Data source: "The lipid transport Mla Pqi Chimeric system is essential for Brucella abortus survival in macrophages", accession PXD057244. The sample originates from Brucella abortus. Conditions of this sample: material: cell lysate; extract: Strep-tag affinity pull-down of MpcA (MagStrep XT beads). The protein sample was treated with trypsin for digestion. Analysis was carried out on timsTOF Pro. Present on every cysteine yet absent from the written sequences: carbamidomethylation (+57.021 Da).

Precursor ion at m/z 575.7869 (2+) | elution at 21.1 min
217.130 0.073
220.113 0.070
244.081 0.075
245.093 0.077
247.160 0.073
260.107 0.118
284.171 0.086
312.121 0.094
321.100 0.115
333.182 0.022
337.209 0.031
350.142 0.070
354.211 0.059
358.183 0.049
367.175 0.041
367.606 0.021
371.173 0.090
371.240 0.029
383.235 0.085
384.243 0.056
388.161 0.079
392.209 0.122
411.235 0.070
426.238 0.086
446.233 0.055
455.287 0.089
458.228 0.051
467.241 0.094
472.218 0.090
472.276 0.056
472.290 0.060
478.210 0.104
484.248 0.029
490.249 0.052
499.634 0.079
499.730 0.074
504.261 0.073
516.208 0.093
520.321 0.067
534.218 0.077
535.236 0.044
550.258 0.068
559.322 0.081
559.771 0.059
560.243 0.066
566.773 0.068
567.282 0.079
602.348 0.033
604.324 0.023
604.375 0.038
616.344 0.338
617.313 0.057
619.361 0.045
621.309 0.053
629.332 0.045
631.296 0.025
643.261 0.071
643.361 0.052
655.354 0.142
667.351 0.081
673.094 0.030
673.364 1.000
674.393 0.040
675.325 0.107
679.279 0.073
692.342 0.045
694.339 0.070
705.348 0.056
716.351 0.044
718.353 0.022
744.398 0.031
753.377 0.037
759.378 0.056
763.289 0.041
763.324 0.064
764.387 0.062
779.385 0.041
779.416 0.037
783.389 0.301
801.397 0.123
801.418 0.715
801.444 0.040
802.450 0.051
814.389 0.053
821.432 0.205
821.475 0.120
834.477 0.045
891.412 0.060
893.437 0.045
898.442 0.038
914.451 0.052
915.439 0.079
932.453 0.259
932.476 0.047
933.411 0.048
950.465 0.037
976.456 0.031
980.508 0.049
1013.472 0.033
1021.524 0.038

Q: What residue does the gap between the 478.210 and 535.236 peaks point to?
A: With a residue mass of 57.021, glycine (G) matches the gap of 57.026.

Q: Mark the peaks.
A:
y_3 +PVR: 371.240
y_4 +T: 472.290
y_5 +S: 559.322
y_6 +G: 616.344
y_7 +G: 673.364
y_8 +Q: 801.418
y_9 +M: 932.453
b_4: 478.210
b_5 +G: 535.236
b_7 +GS: 679.279
b_10 +TPV: 976.456
y_3-NH3: 354.211
y_7-H2O: 655.354
y_8-H2O++: 392.209
y_9-H2O: 914.451
y_9-NH3: 915.439
y_9-NH3++: 458.228
prec-H2O++: 566.773
prec-NH3++: 567.282

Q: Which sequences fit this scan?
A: AFMQGGSTPVR - secure, 99%

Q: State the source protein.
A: Uncharacterized protein (BruAb1_0414, Q57EX3), residues 49 to 59.

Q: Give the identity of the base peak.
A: Identity of m/z 673.364: y_7 - the last 7 residues (GGSTPVR), charge 1+.

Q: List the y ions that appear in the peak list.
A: y3, y4, y5, y6, y7, y8 and y9.

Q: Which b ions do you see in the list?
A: b4, b5, b7 and b10.